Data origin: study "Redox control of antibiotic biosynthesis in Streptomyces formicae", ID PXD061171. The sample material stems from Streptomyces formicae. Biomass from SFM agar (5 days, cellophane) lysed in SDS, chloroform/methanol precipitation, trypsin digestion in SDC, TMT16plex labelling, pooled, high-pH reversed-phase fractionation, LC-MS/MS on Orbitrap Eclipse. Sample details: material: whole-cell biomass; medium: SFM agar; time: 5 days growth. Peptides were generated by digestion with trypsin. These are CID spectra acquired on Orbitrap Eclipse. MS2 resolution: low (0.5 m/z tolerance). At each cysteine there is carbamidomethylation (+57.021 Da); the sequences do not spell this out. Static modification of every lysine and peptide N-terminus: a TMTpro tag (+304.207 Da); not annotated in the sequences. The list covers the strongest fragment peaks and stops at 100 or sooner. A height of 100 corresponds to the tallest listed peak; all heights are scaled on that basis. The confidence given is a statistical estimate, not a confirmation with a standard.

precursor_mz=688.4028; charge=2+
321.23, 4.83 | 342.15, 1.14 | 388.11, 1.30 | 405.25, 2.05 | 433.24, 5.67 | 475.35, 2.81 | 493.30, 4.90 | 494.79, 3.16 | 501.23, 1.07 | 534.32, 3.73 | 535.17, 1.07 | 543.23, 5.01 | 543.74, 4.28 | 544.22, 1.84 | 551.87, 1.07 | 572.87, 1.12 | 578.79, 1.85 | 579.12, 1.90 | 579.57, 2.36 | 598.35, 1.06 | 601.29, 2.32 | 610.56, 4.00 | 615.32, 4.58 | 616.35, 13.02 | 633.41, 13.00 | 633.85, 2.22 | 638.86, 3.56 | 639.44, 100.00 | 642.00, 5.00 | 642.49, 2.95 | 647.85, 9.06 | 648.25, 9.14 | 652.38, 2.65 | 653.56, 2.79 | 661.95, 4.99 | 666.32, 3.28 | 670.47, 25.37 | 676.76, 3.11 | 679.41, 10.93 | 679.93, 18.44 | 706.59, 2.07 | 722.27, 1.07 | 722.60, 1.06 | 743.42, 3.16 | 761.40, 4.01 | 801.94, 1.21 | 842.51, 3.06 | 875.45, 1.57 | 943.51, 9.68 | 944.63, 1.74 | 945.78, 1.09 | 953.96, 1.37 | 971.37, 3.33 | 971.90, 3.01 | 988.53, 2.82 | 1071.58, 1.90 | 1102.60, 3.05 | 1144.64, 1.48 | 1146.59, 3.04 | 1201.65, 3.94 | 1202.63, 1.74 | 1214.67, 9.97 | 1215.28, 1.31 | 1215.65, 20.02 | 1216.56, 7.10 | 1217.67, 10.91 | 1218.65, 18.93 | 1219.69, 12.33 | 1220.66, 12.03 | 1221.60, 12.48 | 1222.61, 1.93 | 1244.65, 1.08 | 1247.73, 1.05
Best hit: QTVQNLNVR
Reliability: high
Modified residues: only the fixed ones | Explained intensity: 17% | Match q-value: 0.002 | From protein: Phosphoenolpyruvate carboxylase (ppc, A0A291Q9V6) | Species: Streptomyces formicae | Observed mass: 1374.791 Da | Residues the ladder does not order: N5-L6
Assigned peaks:
- y7, 842.51
- y8, 943.51
- b1, 433.24
- b2, 534.32
- b3, 633.41
- b4, 761.40
- b6, 988.53
- b7, 1102.60
- b8, 1201.65
- b3-NH3, 616.35
- a1, 405.25
- precursor-H2O²⁺, 679.41
- b2 iso1, 535.17
- y8 iso1, 944.63
- b8 iso1, 1202.63